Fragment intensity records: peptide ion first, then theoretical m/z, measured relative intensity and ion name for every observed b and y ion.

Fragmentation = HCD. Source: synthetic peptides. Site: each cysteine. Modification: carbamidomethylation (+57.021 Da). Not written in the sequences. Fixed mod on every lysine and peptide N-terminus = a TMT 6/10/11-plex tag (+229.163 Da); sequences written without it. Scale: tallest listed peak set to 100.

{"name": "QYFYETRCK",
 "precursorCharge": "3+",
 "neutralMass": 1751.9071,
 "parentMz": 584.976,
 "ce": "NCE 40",
 "productMz": [120.081, 268.657, 346.707, 358.229, 376.276, 397.231, 461.753, 521.292, 536.306, 543.284, 609.311, 616.818, 668.361, 689.327, 692.407, 698.350, 793.455, 831.424, 922.498, 960.466, 1061.514, 1085.561, 1217.615, 1232.630, 1395.693],
 "y": [41, 3, 6, 93, 43, 95, 3, 100, 79, 6, 6, 12, 99, 3, 3, 58, 8, 44, 6, 38, 6, 10, 2, 11, 12],
 "label": ["immonium F", "y(2)²⁺", "y(3)²⁺", "b(1)", "y(1)", "y(4)²⁺", "y(5)²⁺", "b(2)", "y(2)", "y(6)²⁺", "b(7)²⁺", "y(7)²⁺", "b(3)", "b(8)²⁺", "y(3)", "y(8)²⁺", "y(4)", "b(4)", "y(5)", "b(5)", "b(6)", "y(6)", "b(7)", "y(7)", "y(8)"]}

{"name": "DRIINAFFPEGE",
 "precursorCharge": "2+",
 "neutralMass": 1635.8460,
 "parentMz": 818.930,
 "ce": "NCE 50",
 "productMz": [148.060, 205.082, 334.124, 345.197, 431.177, 456.777, 501.298, 530.311, 614.382, 727.466, 841.509, 912.546, 1059.615],
 "y": [65, 40, 9, 100, 40, 47, 86, 19, 16, 28, 81, 35, 12],
 "label": ["y(1)", "y(2)", "y(3)", "b(1)", "y(4)", "b(6)²⁺", "b(2)", "b(7)²⁺", "b(3)", "b(4)", "b(5)", "b(6)", "b(7)"]}

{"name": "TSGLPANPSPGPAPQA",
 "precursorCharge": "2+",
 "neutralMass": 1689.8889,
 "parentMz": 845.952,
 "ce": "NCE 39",
 "productMz": [218.114, 315.166, 331.218, 386.203, 418.250, 475.271, 483.256, 540.278, 588.355, 637.330, 685.408, 724.362, 756.445, 821.415, 870.488, 967.541, 1054.573, 1208.647],
 "y": [14, 99, 14, 3, 10, 51, 8, 4, 100, 27, 8, 1, 23, 2, 46, 4, 8, 2],
 "label": ["y(2)", "y(3)", "b(1)", "y(4)", "b(2)", "b(3)", "y(5)", "y(6)", "b(4)", "y(7)", "b(5)", "y(8)", "b(6)", "y(9)", "b(7)", "b(8)", "b(9)", "b(11)"]}

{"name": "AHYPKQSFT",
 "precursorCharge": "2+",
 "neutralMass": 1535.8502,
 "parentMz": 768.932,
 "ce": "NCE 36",
 "productMz": [301.207, 438.266, 528.324, 592.353, 601.330, 618.832, 635.869, 698.382, 709.403, 839.482, 936.535, 1099.599, 1236.657],
 "y": [35, 56, 9, 13, 41, 4, 13, 3, 9, 8, 100, 28, 13],
 "label": ["b(1)", "b(2)", "b(5)²⁺", "b(6)²⁺", "b(3)", "y(8)²⁺", "b(7)²⁺", "b(4)", "b(8)²⁺", "y(5)", "y(6)", "y(7)", "y(8)"]}

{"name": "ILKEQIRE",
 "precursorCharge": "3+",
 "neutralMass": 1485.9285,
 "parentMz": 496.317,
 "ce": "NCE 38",
 "productMz": [148.060, 304.162, 343.254, 407.302, 417.246, 456.338, 471.823, 516.306, 535.852, 545.304, 572.848, 592.394, 674.347],
 "y": [9, 7, 25, 38, 5, 10, 74, 10, 100, 16, 31, 31, 5],
 "label": ["y(1)", "y(2)", "b(1)", "b(3)²⁺", "y(3)", "b(2)", "b(4)²⁺", "y(6)²⁺", "b(5)²⁺", "y(4)", "y(7)²⁺", "b(6)²⁺", "y(5)"]}

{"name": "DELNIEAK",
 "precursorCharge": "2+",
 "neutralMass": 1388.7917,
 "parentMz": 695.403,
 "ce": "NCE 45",
 "productMz": [345.197, 376.276, 447.313, 474.240, 576.355, 587.324, 689.440, 701.367, 803.482, 814.451, 916.567, 943.493, 1014.531],
 "y": [95, 54, 51, 100, 25, 44, 11, 86, 9, 24, 7, 17, 9],
 "label": ["b(1)", "y(1)", "y(2)", "b(2)", "y(3)", "b(3)", "y(4)", "b(4)", "y(5)", "b(5)", "y(6)", "b(6)", "b(7)"]}

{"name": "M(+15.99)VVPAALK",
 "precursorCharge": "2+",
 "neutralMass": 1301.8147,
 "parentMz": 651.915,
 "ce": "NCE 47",
 "productMz": [364.747, 376.276, 377.206, 414.281, 476.274, 489.360, 560.397, 575.342, 631.434, 728.487, 827.555, 926.624],
 "y": [2, 100, 63, 3, 22, 36, 35, 8, 14, 73, 7, 3],
 "label": ["y(5)²⁺", "y(1)", "b(1)", "y(6)²⁺", "b(2)", "y(2)", "y(3)", "b(3)", "y(4)", "y(5)", "y(6)", "y(7)"]}

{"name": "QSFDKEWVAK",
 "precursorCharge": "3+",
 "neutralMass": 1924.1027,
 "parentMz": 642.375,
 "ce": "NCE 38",
 "productMz": [120.081, 358.229, 376.276, 445.261, 447.313, 532.811, 546.381, 592.329, 597.332, 609.884, 667.398, 690.372, 707.356, 732.461, 739.906, 740.932, 775.424, 784.448, 861.503],
 "y": [6, 40, 93, 18, 64, 11, 34, 11, 51, 100, 11, 34, 64, 37, 27, 15, 20, 47, 18],
 "label": ["immonium F", "b(1)", "y(1)", "b(2)", "y(2)", "b(5)²⁺", "y(3)", "b(3)", "b(6)²⁺", "y(6)²⁺", "y(7)²⁺", "b(7)²⁺", "b(4)", "y(4)", "b(8)²⁺", "y(8)²⁺", "b(9)²⁺", "y(9)²⁺", "y(5)"]}

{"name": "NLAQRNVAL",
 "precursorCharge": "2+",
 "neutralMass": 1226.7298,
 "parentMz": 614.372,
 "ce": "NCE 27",
 "productMz": [132.102, 203.139, 302.207, 344.213, 406.751, 416.250, 457.297, 463.772, 513.306, 528.334, 548.825, 572.352, 656.393, 700.410, 771.447, 812.494, 884.531],
 "y": [2, 9, 1, 18, 26, 1, 13, 23, 58, 13, 100, 4, 8, 4, 8, 1, 7],
 "label": ["y(1)", "y(2)", "y(3)", "b(1)", "b(5)²⁺", "y(4)", "b(2)", "b(6)²⁺", "b(7)²⁺", "b(3)", "b(8)²⁺", "y(5)", "b(4)", "y(6)", "y(7)", "b(5)", "y(8)"]}

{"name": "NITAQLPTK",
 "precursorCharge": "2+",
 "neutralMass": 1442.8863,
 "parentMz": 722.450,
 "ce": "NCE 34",
 "productMz": [344.213, 376.276, 457.297, 477.323, 558.345, 574.376, 629.382, 687.460, 757.441, 815.519, 870.525, 886.556, 987.604, 1068.625, 1100.688],
 "y": [36, 25, 30, 5, 26, 100, 19, 26, 52, 13, 44, 16, 23, 2, 7],
 "label": ["b(1)", "y(1)", "b(2)", "y(2)", "b(3)", "y(3)", "b(4)", "y(4)", "b(5)", "y(5)", "b(6)", "y(6)", "y(7)", "b(8)", "y(8)"]}

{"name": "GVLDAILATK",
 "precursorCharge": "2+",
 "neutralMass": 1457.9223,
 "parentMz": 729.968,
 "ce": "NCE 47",
 "productMz": [287.192, 376.276, 386.260, 477.323, 499.344, 548.361, 614.371, 661.445, 685.408, 774.529, 798.492, 845.566, 911.576, 960.593, 982.613],
 "y": [51, 27, 39, 18, 13, 15, 100, 13, 45, 3, 20, 5, 7, 2, 1],
 "label": ["b(1)", "y(1)", "b(2)", "y(2)", "b(3)", "y(3)", "b(4)", "y(4)", "b(5)", "y(5)", "b(6)", "y(6)", "b(7)", "y(7)", "b(8)"]}

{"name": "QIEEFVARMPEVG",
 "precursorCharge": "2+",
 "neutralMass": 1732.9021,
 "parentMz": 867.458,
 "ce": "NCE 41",
 "productMz": [175.108, 304.150, 358.229, 401.203, 471.313, 532.244, 600.355, 601.840, 688.345, 729.398, 759.382, 780.408, 858.450, 876.466, 975.535, 1005.519, 1046.572, 1134.561, 1263.604, 1376.688],
 "y": [4, 2, 100, 24, 36, 7, 37, 24, 9, 73, 8, 8, 11, 65, 31, 21, 15, 14, 14, 18],
 "label": ["y(2)", "y(3)", "b(1)", "y(4)", "b(2)", "y(5)", "b(3)", "b(8)²⁺", "y(6)", "b(4)", "y(7)", "b(11)²⁺", "y(8)", "b(5)", "b(6)", "y(9)", "b(7)", "y(10)", "y(11)", "y(12)"]}